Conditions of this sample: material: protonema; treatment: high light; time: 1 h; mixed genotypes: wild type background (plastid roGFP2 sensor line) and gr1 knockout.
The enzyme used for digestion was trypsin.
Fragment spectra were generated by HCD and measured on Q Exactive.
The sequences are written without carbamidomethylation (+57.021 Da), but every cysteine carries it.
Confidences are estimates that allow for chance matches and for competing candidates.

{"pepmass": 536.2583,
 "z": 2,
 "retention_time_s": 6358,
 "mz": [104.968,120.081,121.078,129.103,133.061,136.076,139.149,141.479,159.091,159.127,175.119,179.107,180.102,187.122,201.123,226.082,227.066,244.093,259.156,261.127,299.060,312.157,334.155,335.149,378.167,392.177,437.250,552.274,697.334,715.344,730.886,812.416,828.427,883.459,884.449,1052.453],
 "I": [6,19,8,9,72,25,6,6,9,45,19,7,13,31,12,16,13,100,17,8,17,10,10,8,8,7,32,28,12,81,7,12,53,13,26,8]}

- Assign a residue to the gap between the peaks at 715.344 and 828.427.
  It works out to 113.083, which fits leucine or isoleucine (L/I) (residue mass 113.084).

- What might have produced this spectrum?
  DQIYDVYR, probability 0.99

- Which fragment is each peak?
  y1 +R = 175.12, y3 +VY = 437.25, y4 +D = 552.27, y5 +Y = 715.34, y6 +I = 828.43, b2 +DQ = 244.09, y5-18 = 697.33, b2-18 = 226.08, b2-17 = 227.07, internal-YDV = 378.17, immonium Y = 136.08